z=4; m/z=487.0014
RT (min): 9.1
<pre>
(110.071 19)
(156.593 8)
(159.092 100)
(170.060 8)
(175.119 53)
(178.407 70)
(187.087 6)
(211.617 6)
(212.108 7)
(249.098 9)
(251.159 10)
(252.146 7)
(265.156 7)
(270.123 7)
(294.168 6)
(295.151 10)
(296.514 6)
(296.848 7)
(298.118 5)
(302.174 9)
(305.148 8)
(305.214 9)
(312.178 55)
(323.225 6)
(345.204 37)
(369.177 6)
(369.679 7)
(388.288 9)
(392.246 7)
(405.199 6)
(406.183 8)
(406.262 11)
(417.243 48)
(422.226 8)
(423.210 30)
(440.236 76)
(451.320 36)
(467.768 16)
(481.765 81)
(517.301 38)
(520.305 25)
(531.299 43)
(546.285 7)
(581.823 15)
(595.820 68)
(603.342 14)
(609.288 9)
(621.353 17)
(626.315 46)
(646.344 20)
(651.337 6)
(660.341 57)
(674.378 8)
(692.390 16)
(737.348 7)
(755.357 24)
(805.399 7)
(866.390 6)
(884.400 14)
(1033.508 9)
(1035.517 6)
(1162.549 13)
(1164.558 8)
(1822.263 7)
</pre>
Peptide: RK(tmtpro)EDEVEEWQHR - high
Mods: a TMTpro tag on K2
Elemental formula: C77[13C]7H130N24[15N]2O27
Calculated monoisotopic mass: 1943.9774 Da
Precursor mass error: -0.5 ppm
Bonds covered: 8 of 11
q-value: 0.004
Organism: Homo sapiens
Observed mass: 1943.976 Da
Stretches of unproven order: R1-D4
Peak assignments:
<pre>
(110.071 19) = immonium H
(156.593 8) = y2^2+
(159.092 100) = immonium W
(170.060 8) = ?
(175.119 53) = y1
(178.407 70) = ?
(187.087 6) = ?
(211.617 6) = ?
(212.108 7) = y3-NH3^2+
(249.098 9) = ?
(251.159 10) = ?
(252.146 7) = ?
(265.156 7) = ?
(270.123 7) = ?
(294.168 6) = y2-H2O
(295.151 10) = y2-NH3
(296.514 6) = ?
(296.848 7) = ?
(298.118 5) = ?
(302.174 9) = ?
(305.148 8) = y4-NH3^2+
(305.214 9) = cleaved tag
(312.178 55) = y2
(323.225 6) = ?
(345.204 37) = ?
(369.177 6) = y5-H2O^2+
(369.679 7) = ?
(388.288 9) = ?
(392.246 7) = ?
(405.199 6) = ?
(406.183 8) = ?
(406.262 11) = ?
(417.243 48) = b4^2+
(422.226 8) = y3-H2O
(423.210 30) = y3-NH3
(440.236 76) = y3
(451.320 36) = ?
(467.768 16) = ?
(481.765 81) = b5^2+
(517.301 38) = ?
(520.305 25) = ?
(531.299 43) = b6^2+
(546.285 7) = ?
(581.823 15) = ?
(595.820 68) = b7^2+
(603.342 14) = ?
(609.288 9) = y4-NH3
(621.353 17) = ?
(626.315 46) = y4
(646.344 20) = ?
(651.337 6) = b8-H2O^2+
(660.341 57) = b8^2+
(674.378 8) = ?
(692.390 16) = ?
(737.348 7) = y5-H2O
(755.357 24) = y5
(805.399 7) = ?
(866.390 6) = y6-H2O
(884.400 14) = y6
(1033.508 9) = ?
(1035.517 6) = ?
(1162.549 13) = ?
(1164.558 8) = ?
(1822.263 7) = ?
</pre>

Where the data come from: Origin (species): Homo sapiens. Recorded for this sample: strain: HCT116; material: cell lysate; extract: soluble fraction after 48-58 °C heat gradient; multiplexed treatments: water control, O-acetyl-ADP-ribose, ADP-ribose, nicotinamide, NAD, AMP (1 mM each). Peptides were generated by digestion with trypsin. The measurements used Orbitrap Fusion Lumos as the mass spectrometer and HCD for fragmentation.